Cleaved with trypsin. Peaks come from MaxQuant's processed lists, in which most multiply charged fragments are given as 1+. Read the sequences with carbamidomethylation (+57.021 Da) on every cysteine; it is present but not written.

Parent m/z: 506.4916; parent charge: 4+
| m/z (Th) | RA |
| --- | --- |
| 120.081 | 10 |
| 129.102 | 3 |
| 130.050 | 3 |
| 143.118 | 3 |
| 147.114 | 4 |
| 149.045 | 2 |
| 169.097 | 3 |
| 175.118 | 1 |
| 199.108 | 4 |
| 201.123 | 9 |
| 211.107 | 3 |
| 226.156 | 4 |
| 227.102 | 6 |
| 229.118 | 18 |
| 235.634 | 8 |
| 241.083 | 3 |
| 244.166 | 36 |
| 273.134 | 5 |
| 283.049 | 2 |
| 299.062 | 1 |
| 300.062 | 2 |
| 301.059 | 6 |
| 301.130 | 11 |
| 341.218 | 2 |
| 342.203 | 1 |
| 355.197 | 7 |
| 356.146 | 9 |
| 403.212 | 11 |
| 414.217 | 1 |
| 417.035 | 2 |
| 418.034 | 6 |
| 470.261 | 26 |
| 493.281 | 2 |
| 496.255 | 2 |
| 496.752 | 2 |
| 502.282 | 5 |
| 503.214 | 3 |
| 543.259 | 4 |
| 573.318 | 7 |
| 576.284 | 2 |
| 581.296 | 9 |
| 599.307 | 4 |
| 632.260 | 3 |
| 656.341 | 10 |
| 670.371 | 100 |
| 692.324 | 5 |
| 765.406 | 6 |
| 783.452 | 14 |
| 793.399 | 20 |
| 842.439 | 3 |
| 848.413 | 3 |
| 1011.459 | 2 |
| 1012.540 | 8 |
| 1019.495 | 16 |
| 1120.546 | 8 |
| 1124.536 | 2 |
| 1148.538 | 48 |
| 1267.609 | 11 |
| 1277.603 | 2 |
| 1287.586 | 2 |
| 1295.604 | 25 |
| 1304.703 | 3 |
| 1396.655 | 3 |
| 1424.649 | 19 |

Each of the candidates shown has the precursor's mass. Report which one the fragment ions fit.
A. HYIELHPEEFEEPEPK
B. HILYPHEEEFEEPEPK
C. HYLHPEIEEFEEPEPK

Selected: A, HYIELHPEEFEEPEPK. Looking at matched b and y ions, we get 14 for A, 9 for B and 11 for C.

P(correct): 99%
Peak assignments: y_1 (147.114) | y_2 (244.166) | y_4 (470.261) | y_4²⁺ (235.634) | y_5 (599.307) | b_2 (301.130) | b_3 (414.217) | b_4 (543.259) | b_5 (656.341) | b_6 (793.399) | b_8 (1019.495) | b_9 (1148.538) | b_10 (1295.604) | b_11 (1424.649) | y_1-H2O (129.102) | y_2-H2O (226.156) | y_3-H2O (355.197) | y_5-H2O (581.296) | b_10-H2O (1277.603) | a_2 (273.134) | a_6 (765.406) | a_9 (1120.546) | a_10 (1267.609) | a_11 (1396.655) | internal PE-CO (199.108) | internal PE (227.102) | internal PEE (356.146) | internal IELH (493.281) | internal PEEF (503.214) | internal PEEFE (632.260) | imm(F) (120.081)